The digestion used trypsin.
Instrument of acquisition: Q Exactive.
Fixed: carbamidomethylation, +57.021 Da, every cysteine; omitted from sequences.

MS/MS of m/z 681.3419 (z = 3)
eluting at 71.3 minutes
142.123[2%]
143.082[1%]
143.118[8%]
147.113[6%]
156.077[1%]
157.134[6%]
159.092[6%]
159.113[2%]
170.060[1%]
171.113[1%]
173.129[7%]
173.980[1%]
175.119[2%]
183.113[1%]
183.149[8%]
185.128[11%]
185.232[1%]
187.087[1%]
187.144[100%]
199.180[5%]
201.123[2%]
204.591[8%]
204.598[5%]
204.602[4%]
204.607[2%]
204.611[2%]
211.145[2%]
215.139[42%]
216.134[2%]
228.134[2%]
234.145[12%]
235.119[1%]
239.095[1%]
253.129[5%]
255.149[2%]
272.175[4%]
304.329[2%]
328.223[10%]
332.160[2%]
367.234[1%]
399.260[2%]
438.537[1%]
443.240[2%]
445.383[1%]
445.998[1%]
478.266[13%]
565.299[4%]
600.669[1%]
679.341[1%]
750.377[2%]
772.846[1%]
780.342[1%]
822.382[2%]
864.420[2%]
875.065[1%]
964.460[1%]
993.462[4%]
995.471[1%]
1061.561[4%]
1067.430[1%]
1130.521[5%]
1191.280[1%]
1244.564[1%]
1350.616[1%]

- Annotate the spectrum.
  - y1 +K, 147.113
- y2 +S, 234.145
- y4 +PF, 478.266
- y5 +S, 565.299
- y6 +N, 679.341
- y7 +A, 750.377
- y8 +N, 864.420
- y9 +E, 993.462
- y10 +H, 1130.521
- y11 +N, 1244.564
- y14^2 +GGW, 772.846
- y15^2 +V, 822.382
- b2 +TL, 215.139
- b3 +L, 328.223
- b4 +A, 399.260
- y2-H2O, 216.134
- a2, 187.144
- AV-CO internal, 143.118
- LA-CO internal, 157.134
- AV internal, 171.113
- LA internal, 185.128
- AVG internal, 228.134
- SPF internal, 332.160
- immonium W, 159.092

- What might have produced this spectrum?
  TLLAVGGWNHENANSPFSK 99%

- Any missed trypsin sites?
  None.